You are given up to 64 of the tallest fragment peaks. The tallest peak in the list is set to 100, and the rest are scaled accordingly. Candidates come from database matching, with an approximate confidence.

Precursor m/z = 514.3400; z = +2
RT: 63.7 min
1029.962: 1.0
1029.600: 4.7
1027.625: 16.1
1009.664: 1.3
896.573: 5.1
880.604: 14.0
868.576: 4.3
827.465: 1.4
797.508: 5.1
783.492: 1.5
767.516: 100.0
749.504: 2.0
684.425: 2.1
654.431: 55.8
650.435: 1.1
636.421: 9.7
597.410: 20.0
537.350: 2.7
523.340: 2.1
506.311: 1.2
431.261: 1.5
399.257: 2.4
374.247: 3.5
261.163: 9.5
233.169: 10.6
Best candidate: FLLGPRLVL 0.99
Precursor mass error: +6.3 ppm
Matched intensity: 84%
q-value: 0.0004
Protein: Transmembrane emp24 domain-containing protein 10 (TMED10, P49755)
Residues: 22-30
Labelled peaks: 233.169: a2+ | 261.163: b2+ | 374.247: b3+ | 399.257: b7++ | 431.261: b4+ | 597.410: y5+ | 654.431: y6+ | 684.425: b6+ | 767.516: y7+ | 797.508: b7+ | 868.576: a8+ | 880.604: y8+ | 896.573: b8+

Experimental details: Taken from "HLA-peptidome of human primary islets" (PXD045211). Sample origin: Homo sapiens. Sample details: material: pancreatic islets; clinical group: non-diabetic donor; treatment: none (untreated); extract: HLA class I-bound peptides (W6/32 immunoprecipitation). No protease step here; the peptides were measured undigested. Acquired on timsTOF SCP.